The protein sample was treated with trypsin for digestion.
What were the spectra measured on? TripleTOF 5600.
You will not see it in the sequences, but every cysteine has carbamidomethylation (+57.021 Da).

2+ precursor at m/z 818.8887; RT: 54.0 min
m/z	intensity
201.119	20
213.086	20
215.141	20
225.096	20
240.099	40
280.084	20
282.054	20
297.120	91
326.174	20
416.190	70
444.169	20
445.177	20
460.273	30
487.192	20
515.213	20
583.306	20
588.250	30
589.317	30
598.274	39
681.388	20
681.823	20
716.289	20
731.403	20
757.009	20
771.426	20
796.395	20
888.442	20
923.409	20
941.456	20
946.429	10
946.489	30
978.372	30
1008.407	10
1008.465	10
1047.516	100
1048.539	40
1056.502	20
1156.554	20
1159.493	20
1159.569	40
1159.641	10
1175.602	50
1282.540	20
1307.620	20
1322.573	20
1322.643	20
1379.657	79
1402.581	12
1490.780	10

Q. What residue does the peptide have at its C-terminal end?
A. K (lysine).

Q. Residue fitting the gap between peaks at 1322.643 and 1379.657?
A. Peak-to-peak difference 57.014; matches glycine (G), residue mass 57.021.

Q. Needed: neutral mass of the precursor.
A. The value is 1635.763 Da, the product of (m/z − 1.00728) and 2.

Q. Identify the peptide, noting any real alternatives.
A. EQGFQTEDIEEIAK - confident, 99%

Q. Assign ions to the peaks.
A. 240.099 is b2-H2O, 297.120 is b3-H2O, 445.177 is b4-NH3, 460.273 is y4, 589.317 is y5, 681.823 is y12-NH3^2+, 1047.516 is y9, 1159.493 is b10-H2O, 1322.643 is y11, 1379.657 is y12, 1402.581 is b12-NH3

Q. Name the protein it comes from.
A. Adenosine kinase (GSONMT00022604001, A0A060WTE4), residues 276 to 289; the same sequence is also encoded elsewhere (other genes: 9).